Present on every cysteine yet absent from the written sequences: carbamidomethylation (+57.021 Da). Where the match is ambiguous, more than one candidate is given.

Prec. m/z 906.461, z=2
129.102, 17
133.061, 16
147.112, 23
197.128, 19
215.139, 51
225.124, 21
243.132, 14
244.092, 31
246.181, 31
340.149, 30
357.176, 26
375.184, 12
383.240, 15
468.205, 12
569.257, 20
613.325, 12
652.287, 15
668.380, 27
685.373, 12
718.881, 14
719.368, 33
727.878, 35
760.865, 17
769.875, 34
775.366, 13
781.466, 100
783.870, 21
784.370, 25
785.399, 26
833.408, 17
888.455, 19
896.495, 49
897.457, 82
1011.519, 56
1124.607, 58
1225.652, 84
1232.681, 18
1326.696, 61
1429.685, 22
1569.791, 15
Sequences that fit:
1. ELDQTTLDDIREHVK: 99%
Mods: none
Matched intensity: 86%
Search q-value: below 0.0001
Protein: 26S proteasome non-ATPase regulatory subunit 3 (psmd3, Q6NYV1)
Species: Danio rerio
Measured neutral mass: 1810.907 Da
Residues the ladder does not order: E1-L2, R11-E12
Peak assignments:
129.102, 17 <y1-H2O>
133.061, 16 <?>
147.112, 23 <y1>
197.128, 19 <?>
215.139, 51 <a2>
225.124, 21 <b2-H2O>
243.132, 14 <b2>
244.092, 31 <int(DQ)>
246.181, 31 <y2>
340.149, 30 <b3-H2O>
357.176, 26 <int(LDQ)>
375.184, 12 <?>
383.240, 15 <y3>
468.205, 12 <b4-H2O>
569.257, 20 <b5-H2O>
613.325, 12 <y10++>
652.287, 15 <?>
668.380, 27 <y5>
685.373, 12 <?>
718.881, 14 <y12-H2O++>
719.368, 33 <y12-NH3++>
727.878, 35 <y12++>
760.865, 17 <?>
769.875, 34 <?>
775.366, 13 <b13-NH3++>
781.466, 100 <y6>
783.870, 21 <b13++>
784.370, 25 <b7-NH3>
785.399, 26 <y13++>
833.408, 17 <b14++>
888.455, 19 <?>
896.495, 49 <y7>
897.457, 82 <precursor-H2O++>
1011.519, 56 <y8>
1124.607, 58 <y9>
1225.652, 84 <y10>
1232.681, 18 <?>
1326.696, 61 <y11>
1429.685, 22 <b12>
1569.791, 15 <y13>

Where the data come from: Taxonomy: Danio rerio. Sample conditions: material: whole brain homogenate. Protease: trypsin. Data were collected on Q Exactive.